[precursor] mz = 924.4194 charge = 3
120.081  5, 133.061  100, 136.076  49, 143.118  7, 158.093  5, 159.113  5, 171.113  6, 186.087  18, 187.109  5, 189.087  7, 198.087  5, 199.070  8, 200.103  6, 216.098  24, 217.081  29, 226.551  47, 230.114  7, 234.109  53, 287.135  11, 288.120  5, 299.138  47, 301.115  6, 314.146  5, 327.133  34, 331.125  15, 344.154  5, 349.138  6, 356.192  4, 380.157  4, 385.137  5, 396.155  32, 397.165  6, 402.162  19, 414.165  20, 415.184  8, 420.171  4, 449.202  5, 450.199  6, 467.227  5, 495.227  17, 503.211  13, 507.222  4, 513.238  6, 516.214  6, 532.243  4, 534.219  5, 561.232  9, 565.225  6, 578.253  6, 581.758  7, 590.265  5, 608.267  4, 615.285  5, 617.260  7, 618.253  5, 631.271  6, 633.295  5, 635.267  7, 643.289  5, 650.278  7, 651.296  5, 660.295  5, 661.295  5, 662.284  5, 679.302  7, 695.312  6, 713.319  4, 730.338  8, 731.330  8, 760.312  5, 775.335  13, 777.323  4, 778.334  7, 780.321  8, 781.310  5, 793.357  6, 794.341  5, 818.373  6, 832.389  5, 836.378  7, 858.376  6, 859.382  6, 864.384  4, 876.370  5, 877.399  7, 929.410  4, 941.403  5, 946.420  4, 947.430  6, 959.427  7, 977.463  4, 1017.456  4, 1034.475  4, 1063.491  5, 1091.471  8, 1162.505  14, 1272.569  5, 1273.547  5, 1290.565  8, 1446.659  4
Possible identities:
- YYSVFDTTNAQVGIANTQYTNADTN, confident, 99%
Modifications: none
Explained intensity: 68%
Stretches of unproven order: T8-N9, V12-G13, I14-Y19
Peaks accounted for:
| m/z | ion |
|---|---|
| 120.081 | imm F |
| 133.061 | y1 |
| 136.076 | imm Y |
| 143.118 | GI-CO internal |
| 158.093 | NA-CO internal |
| 159.113 | SV-CO internal |
| 171.113 | GI internal |
| 186.087 | NA internal |
| 187.109 | SV internal |
| 200.103 | AQ internal |
| 216.098 | y2-H2O |
| 217.081 | y2-NH3 |
| 230.114 | TQ internal |
| 234.109 | y2 |
| 287.135 | TNA internal |
| 288.120 | ADT internal |
| 299.138 | a2 |
| 301.115 | NAD internal |
| 314.146 | NAQ internal |
| 327.133 | b2 |
| 331.125 | y3-H2O |
| 344.154 | NTQ internal |
| 349.138 | y3 |
| 356.192 | AQVG internal |
| 396.155 | b3-H2O |
| 402.162 | y4-H2O |
| 414.165 | b3 |
| 420.171 | y4 |
| 449.202 | SVFD internal |
| 450.199 | YTNA internal |
| 495.227 | b4-H2O |
| 507.222 | NTQY internal |
| 513.238 | b4 |
| 516.214 | y5-H2O |
| 534.219 | y5 |
| 617.260 | y6-H2O |
| 635.267 | y6 |
| 660.295 | b5 |
| 775.335 | b6 |
| 780.321 | y7-H2O |
| 781.310 | y7-NH3 |
| 858.376 | b7-H2O |
| 859.382 | b7-H2O M+1 |
| 876.370 | b7 |
| 959.427 | b8-H2O |
| 1091.471 | b9 |
| 1162.505 | b10 |
| 1272.569 | b11-H2O |
| 1273.547 | b11-NH3 |
| 1290.565 | b11 |
| 1446.659 | b13 |

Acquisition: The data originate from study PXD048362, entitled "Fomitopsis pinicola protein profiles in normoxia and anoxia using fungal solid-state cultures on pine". The sample was obtained from Fomitopsis pinicola. The peptides come from proteins digested with trypsin. Instrument for these spectra: Orbitrap Exploris 480.